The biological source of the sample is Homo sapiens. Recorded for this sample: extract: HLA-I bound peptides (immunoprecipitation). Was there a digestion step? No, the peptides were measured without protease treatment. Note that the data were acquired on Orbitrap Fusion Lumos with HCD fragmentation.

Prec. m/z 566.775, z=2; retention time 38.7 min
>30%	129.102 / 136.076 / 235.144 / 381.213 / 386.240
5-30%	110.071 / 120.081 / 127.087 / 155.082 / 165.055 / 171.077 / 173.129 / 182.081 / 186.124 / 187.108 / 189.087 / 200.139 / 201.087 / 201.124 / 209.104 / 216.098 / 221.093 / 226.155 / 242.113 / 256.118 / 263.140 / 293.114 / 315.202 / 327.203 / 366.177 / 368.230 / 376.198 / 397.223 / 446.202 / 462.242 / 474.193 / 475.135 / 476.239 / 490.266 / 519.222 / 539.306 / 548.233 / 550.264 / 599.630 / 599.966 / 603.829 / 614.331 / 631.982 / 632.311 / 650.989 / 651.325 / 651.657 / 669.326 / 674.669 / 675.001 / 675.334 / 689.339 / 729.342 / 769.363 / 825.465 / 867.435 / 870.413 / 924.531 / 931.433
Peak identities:
- y1 +Y, 182.081
- y4 +HAE, 519.222
- y5 +L, 632.311
- y6 +H, 769.363
- y7 +T, 870.413
- b2 +YV, 263.140
- b5 +THL, 614.331
- b6^2+ +H, 376.198
- b8^2+ +AE, 476.239
- y2-H2O, 293.114
- a2, 235.144
- imm H, 110.071
- imm Y, 136.076
Rank 1: YVTHLHAEY
Estimated probability: 0.99
Formula: C53H73N13O15 | Share of listed intensity explained: 22% | Bonds covered: 6 of 8 | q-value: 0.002 | From protein: Sphingomyelin phosphodiesterase 2 (SMPD2, O60906) | Precursor neutral mass: 1131.535 Da | Residues the ladder does not order: Y1-V2, A7-E8